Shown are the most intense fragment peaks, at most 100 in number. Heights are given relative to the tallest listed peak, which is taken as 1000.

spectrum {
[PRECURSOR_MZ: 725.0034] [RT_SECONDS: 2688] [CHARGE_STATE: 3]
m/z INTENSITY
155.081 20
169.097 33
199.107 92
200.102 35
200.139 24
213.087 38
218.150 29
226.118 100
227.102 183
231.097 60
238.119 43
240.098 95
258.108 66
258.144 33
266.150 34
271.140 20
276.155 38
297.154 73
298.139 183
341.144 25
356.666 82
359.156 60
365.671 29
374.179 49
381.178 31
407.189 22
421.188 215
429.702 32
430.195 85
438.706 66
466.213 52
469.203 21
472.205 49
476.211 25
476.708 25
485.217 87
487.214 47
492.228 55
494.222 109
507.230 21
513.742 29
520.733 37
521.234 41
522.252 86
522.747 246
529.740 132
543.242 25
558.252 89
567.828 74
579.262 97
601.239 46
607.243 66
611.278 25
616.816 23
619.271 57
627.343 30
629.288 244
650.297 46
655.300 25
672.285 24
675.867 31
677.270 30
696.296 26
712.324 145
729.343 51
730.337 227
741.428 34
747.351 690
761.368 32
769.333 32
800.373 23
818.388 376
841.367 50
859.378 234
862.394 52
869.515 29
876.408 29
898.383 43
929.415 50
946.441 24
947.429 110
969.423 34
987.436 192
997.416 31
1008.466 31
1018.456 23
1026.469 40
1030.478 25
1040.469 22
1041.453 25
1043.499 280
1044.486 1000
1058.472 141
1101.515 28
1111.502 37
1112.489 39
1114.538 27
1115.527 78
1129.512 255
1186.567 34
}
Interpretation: KGEGDAATEQAAPQ[+0.9840]APASSEEK (95%)
Modified residues: deamidation on Q14 | Precursor error: +3.0 ppm | Intensity explained: 80% | Backbone bonds with an ion: 15 of 21 | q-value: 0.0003
Fragment assignments:
- b_2-17, 169.097
- int PQ[+0.9840]-28, 199.107
- int QA, 200.102
- int TE-18, 213.087
- int PQ[+0.9840], 227.102
- int TE, 231.097
- int EQ-18, 240.098
- int EQ, 258.108
- y_2-18, 258.144
- int QAA, 271.140
- y_2, 276.155
- b_3-18, 297.154
- b_3-17, 298.139
- int TEQ-18, 341.144
- b_8-18^2+, 356.666
- int TEQ, 359.156
- b_8^2+, 365.671
- y_7^2+, 374.179
- b_9-18^2+, 421.188
- b_9^2+, 430.195
- b_5-18, 469.203
- int PASSE, 472.205
- b_10-18^2+, 485.217
- b_5, 487.214
- y_4, 492.228
- b_10^2+, 494.222
- y_10-18^2+, 513.742
- b_11-18^2+, 520.733
- b_11-18^2+ isotope, 521.234
- y_10^2+, 522.747
- b_11^2+, 529.740
- b_6, 558.252
- y_5, 579.262
- b_7-18, 611.278
- b_7, 629.288
- y_6, 650.297
- b_8-18, 712.324
- y_7-18, 729.343
- b_8, 730.337
- y_7, 747.351
- y_8-18, 800.373
- y_8, 818.388
- b_9-18, 841.367
- b_9, 859.378
- y_9-18, 929.415
- y_9, 947.429
- b_10-18, 969.423
- b_10, 987.436
- y_10-18, 1026.469
- a_11, 1030.478
- b_11-18, 1040.469
- b_11-17, 1041.453
- y_10, 1044.486
- b_11, 1058.472
- a_12, 1101.515
- b_12-18, 1111.502
- b_12-17, 1112.489
- y_11, 1115.527
- b_12, 1129.512
- y_12, 1186.567

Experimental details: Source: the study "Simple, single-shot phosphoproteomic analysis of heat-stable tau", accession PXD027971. Organisms in this study: Macaca mulatta and Rattus norvegicus. Proteolysis was carried out with trypsin. Note that the instrument was Q Exactive.